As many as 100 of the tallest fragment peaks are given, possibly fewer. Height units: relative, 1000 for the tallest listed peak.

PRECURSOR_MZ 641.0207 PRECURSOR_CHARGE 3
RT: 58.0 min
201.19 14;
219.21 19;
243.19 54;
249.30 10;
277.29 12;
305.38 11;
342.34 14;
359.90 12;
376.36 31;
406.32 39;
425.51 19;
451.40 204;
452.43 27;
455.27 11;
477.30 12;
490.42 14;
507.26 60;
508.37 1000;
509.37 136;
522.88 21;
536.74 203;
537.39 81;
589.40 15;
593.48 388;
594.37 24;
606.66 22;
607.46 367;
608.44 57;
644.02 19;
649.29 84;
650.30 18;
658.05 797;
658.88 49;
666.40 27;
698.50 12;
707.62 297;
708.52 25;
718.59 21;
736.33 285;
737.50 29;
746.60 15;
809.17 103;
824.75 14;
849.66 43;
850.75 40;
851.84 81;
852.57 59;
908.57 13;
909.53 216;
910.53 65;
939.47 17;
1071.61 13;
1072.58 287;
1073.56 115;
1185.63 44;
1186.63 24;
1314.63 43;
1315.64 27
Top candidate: [iTRAQ8plex]-ATGDPYYLEVGK[iTRAQ8plex] 99%
Modified residues: an iTRAQ 8-plex tag on the N-terminus and an iTRAQ 8-plex tag on K12; Formula: C74[13C]14H137N19[15N]2O26; Monoisotopic mass: 1920.0454 Da; Neutral mass: 1920.040 Da
Ion assignments: 451.40 is y1, 508.37 is y2, 607.46 is y3, 849.66 is y5, 376.36 is b1, 477.30 is b2, 649.29 is b4, 909.53 is b6, 1072.58 is b7, 536.74 is b7++, 1185.63 is b8, 593.48 is b8++, 1314.63 is b9, 658.05 is b9++, 707.62 is b10++, 736.33 is b11++ or y4, 452.43 is y1 isotope, 509.37 is y2 isotope, 608.44 is y3 isotope, 650.30 is b4 isotope, 910.53 is b6 isotope, 1073.56 is b7 isotope, 1186.63 is b8 isotope, 1315.64 is b9 isotope

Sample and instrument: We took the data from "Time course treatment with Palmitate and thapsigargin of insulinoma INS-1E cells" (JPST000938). The material is from Rattus rattus. Digestion was done with trypsin. Peptides were fragmented with CID and the spectra were recorded on LTQ Orbitrap Velos. Fragment m/z values are accurate only to about 0.5.